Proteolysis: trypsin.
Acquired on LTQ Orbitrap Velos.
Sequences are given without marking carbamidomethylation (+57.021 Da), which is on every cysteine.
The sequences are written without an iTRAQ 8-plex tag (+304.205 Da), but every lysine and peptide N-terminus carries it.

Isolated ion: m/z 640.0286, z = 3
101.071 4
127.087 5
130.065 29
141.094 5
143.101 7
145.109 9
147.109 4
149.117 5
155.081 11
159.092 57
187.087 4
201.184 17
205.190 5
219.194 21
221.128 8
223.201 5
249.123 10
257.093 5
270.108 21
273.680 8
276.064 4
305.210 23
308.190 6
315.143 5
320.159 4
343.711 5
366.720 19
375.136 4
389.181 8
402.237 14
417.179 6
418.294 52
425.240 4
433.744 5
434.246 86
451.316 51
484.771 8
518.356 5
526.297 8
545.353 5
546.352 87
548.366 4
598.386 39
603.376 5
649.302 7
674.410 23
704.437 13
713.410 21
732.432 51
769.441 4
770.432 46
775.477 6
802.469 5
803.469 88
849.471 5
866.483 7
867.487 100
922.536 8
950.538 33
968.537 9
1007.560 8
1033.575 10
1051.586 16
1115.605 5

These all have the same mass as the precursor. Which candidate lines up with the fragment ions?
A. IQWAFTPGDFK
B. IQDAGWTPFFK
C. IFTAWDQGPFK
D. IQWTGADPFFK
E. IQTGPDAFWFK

A, that is, IQWAFTPGDFK. The number of matched b and y ions is 15 for A, 5 for B, 3 for C, 5 for D and 5 for E.

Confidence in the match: very high
Assignments: Q immonium 101.071, internal-PG-CO 127.087, internal-PG 155.081, W immonium 159.092, internal-FT-CO 221.128, internal-FT 249.123, internal-PGD 270.108, intact tag 305.210, internal-QW 315.143, internal-AFT 320.159, b1 418.294, y5-H2O(2+) 425.240, y5(2+) 434.246, y1 451.316, y6(2+) 484.771, a2 518.356, b2 546.352, y2 598.386, a3 704.437, y3 713.410, b3 732.432, y4 770.432, a4 775.477, b4 803.469, y5-H2O 849.471, y5 867.487, a5 922.536, b5 950.538, y6 968.537, b6-H2O 1033.575, b6 1051.586, y7 1115.605